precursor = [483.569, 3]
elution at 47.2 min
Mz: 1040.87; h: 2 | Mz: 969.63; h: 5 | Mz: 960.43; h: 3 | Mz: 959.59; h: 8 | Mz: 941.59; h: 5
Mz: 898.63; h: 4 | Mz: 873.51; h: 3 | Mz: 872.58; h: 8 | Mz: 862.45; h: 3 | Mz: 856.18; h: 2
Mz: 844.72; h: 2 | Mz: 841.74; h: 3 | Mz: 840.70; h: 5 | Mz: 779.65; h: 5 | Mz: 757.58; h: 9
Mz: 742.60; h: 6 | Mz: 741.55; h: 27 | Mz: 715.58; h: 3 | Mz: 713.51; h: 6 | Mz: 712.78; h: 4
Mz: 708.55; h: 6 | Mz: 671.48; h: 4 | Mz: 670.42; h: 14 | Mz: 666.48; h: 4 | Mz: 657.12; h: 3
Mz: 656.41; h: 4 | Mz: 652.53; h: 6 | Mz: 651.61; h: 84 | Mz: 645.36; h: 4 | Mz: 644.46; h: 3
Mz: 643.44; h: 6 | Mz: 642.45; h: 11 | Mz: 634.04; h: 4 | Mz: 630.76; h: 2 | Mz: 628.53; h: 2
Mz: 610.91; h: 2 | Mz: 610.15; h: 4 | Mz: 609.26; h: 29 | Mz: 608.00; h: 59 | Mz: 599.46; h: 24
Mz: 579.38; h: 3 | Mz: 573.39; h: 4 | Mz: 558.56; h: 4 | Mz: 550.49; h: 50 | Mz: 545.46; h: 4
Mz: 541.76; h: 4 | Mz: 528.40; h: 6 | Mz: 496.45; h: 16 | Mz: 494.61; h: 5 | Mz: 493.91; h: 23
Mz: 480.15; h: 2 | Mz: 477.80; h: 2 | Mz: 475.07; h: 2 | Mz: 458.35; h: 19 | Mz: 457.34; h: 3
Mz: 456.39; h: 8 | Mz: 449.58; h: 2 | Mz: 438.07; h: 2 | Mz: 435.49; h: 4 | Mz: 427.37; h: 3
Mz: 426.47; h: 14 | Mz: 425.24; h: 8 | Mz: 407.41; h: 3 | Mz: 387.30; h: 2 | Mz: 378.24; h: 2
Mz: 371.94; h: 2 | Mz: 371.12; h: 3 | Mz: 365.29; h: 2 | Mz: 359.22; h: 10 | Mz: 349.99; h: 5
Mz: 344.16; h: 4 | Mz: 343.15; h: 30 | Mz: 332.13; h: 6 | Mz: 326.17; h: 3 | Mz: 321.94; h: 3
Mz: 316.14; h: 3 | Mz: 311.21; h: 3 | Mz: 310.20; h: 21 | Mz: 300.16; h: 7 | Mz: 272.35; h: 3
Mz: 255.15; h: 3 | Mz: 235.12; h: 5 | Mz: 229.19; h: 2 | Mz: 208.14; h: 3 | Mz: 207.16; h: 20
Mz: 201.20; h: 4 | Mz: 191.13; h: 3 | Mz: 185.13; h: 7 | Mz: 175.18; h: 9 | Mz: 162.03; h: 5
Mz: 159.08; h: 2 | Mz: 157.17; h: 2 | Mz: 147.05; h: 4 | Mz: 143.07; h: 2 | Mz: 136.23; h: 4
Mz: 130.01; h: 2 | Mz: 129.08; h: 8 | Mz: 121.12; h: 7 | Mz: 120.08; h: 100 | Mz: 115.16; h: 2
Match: FSDIAWRDDAPR, probability 99%
PTMs: none
Monoisotopic mass: 1447.6844 Da
Bonds covered: 9 of 11
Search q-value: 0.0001
Precursor neutral mass: 1447.685 Da
Order not shown by the fragments: A5-R7
Interpreted peaks: 120.08 -> immonium F, 651.61 -> y11^2, 608.00 -> y10^2, 550.49 -> y9^2, 343.15 -> y3, 493.91 -> y8^2, 207.16 -> a2, 458.35 -> y4 or y7^2, 496.45 -> b8^2, 642.45 -> y11-H2O^2, 175.18 -> y1, 235.12 -> b2, 573.39 -> y5, 272.35 -> y2, 159.08 -> immonium W

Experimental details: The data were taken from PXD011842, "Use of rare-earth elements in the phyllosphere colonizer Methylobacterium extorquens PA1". Organism: Methylorubrum extorquens PA1. Sample conditions: strain: PA1; material: bacterial cells. The proteins had been digested by trypsin. MS/MS on Orbitrap Fusion, fragmentation by HCD. Low-resolution MS/MS; allow 0.5 m/z on fragment masses.